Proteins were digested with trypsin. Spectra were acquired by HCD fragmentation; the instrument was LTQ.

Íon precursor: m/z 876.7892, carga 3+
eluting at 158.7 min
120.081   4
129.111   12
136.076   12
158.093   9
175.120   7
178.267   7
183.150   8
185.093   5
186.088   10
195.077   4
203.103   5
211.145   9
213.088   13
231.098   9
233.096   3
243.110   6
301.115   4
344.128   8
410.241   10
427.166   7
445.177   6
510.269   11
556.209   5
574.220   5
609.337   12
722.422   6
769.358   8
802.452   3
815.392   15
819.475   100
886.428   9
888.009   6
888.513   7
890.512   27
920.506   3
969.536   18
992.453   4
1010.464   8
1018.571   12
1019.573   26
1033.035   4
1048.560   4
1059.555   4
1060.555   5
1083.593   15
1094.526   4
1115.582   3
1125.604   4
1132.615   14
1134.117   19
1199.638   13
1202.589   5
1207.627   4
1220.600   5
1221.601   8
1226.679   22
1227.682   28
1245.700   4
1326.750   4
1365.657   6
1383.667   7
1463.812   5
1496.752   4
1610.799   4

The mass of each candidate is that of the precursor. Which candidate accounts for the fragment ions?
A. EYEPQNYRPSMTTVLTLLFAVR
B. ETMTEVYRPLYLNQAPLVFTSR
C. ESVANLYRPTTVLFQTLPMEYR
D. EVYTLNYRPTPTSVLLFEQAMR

ETMTEVYRPLYLNQAPLVFTSR, labeled B.

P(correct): 0.99
Peak annotations: 120.081: imm. F, 136.076: imm. Y, 158.093: y1-NH3, 175.120: y1, 183.150: int. PL-CO, 203.103: a2, 211.145: int. PL, 213.088: b2-H2O, 231.098: b2, 233.096: int. TM, 243.110: int. NQ, 344.128: b3-H2O, 410.241: y7(2+), 445.177: b4-H2O, 510.269: y4, 574.220: b5-H2O, 609.337: y5, 722.422: y6, 802.452: y7-NH3, 819.475: y7, 888.009: y15(2+), 888.513: y15(2+) 13C, 890.512: y8, 969.536: y16(2+), 992.453: b8-H2O, 1010.464: b8, 1018.571: y9, 1083.593: y18(2+), 1115.582: y10-NH3, 1125.604: y19-NH3(2+), 1132.615: y10, 1134.117: y19(2+), 1199.638: y20(2+), 1202.589: b10-H2O, 1220.600: b10, 1221.601: b10 13C, 1227.682: y11-H2O, 1245.700: y11, 1365.657: b11-H2O, 1383.667: b11, 1496.752: b12, 1610.799: b13